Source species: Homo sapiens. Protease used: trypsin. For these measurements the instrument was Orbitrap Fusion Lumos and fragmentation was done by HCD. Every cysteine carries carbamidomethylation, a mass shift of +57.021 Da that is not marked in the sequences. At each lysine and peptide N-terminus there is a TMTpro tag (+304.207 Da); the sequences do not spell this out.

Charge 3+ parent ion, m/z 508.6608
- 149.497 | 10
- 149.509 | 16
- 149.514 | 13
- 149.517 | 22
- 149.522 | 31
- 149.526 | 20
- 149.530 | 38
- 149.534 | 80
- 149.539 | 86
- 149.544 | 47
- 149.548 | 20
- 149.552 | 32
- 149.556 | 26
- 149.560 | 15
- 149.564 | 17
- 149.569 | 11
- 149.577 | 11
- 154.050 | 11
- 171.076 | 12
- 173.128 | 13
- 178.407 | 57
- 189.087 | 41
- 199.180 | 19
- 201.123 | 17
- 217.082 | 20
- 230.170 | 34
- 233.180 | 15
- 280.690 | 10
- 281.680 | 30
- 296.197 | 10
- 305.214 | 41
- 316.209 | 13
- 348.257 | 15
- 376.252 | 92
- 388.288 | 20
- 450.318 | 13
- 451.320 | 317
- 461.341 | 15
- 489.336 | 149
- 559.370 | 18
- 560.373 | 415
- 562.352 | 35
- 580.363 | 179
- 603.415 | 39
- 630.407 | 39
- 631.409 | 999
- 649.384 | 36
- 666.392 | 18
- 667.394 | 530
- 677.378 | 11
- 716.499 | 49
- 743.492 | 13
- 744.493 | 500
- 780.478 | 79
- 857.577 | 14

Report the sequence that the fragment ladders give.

Precursor m/z = 508.6608, charge = 3+, neutral mass = 1522.961 Da.

y series, read from the C-terminus, beginning at water plus a proton (19.018):
y1 451.320: +432.302 = K(+304.21)
y2 580.363: +129.043 = E
y3 667.394: +87.031 = S
y4 780.478: +113.084 = L/I
Step from the last y ion to MH+: 743.49 = an open gap

b series, read from the N-terminus, beginning at a proton (1.007):
b1 376.252: +375.245 = A with the terminal +304.21
b2 489.336: +113.084 = L/I
b3 560.373: +71.037 = A
b4 631.409: +71.036 = A
b5 744.493: +113.084 = L/I
b6 857.577: +113.084 = L/I
From the final b ion to the full peptide (MH+, water subtracted): 648.38 = an open gap

The matched sequence, AIAALISEK, has a theoretical mass of 1522.958 Da. Caveat: nothing in these steps tells L from I.

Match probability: 0.99
Ion assignments: 451.32 [y1 +K], 580.36 [y2 +E], 667.39 [y3 +S], 780.48 [y4 +I], 376.25 [b1 +A], 489.34 [b2 +I], 560.37 [b3 +A], 631.41 [b4 +A], 744.49 [b5 +L], 857.58 [b6 +I], 562.35 [y2-H2O], 281.68 [y2-H2O++], 649.38 [y3-H2O], 348.26 [a1], 461.34 [a2], 603.42 [a4], 716.50 [a5], 173.13 [internal IS-CO], 189.09 [internal SE-CO], 201.12 [internal IS], 217.08 [internal SE], 305.21 [tag ion]